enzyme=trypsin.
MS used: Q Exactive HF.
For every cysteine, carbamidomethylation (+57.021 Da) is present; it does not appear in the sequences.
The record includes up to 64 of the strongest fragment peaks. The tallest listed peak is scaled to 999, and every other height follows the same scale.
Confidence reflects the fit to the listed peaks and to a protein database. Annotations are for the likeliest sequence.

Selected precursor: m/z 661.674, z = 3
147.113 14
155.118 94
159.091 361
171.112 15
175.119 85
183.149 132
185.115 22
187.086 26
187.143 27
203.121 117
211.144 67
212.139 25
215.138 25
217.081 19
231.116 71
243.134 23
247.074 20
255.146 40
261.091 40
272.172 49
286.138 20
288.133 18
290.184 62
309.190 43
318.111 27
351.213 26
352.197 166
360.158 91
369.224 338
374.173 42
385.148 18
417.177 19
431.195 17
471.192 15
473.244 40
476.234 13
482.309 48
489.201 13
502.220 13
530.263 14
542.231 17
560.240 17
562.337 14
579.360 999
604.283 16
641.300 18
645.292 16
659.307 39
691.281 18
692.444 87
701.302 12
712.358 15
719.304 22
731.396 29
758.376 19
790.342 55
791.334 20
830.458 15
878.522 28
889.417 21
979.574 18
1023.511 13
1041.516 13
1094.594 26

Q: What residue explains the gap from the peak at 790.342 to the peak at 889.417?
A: They sit 99.075 apart, and that matches valine (V) (residue mass 99.068).

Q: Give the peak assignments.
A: 175.119 (y1 +R), 272.172 (y2 +P), 369.224 (y3 +P), 185.115 (y3++), 482.309 (y4 +L), 579.360 (y5 +P), 290.184 (y5++), 692.444 (y6 +I), 878.522 (y7 +W), 979.574 (y8 +T), 1094.594 (y9 +D), 231.116 (b2 +VM), 360.158 (b3 +E), 473.244 (b4 +L), 604.283 (b5 +M), 719.304 (b6 +D), 790.342 (b7 +A), 889.417 (b8 +V), 255.146 (y2-NH3), 351.213 (y3-H2O), 352.197 (y3-NH3), 562.337 (y5-NH3), 701.302 (b6-H2O), 203.121 (a2), 171.112 (internal-AV), 183.149 (internal-IP-CO), 211.144 (internal-IP), 215.138 (internal-EL-CO), 217.081 (internal-DT), 243.134 (internal-EL), 247.074 (internal-MD), 261.091 (internal-ME), 286.138 (internal-DAV), 288.133 (internal-TW), 318.111 (internal-MDA), 374.173 (internal-MEL), 417.177 (internal-MDAV), 431.195 (internal-LMDA), 489.201 (internal-ELMD), 159.091 (imm. W)

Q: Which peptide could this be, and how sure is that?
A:
#1 VMELMDAVDTWIPLPPR - 99%

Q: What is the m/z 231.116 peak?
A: At m/z 231.116 the ion is b2, which denotes the first 2 residues (VM), charge 1+.

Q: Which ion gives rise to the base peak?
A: Ion y5 is the peak at m/z 579.360: the last 5 residues (PLPPR), charge 1+.

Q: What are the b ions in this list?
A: b2, b3, b4, b5, b6, b7 and b8.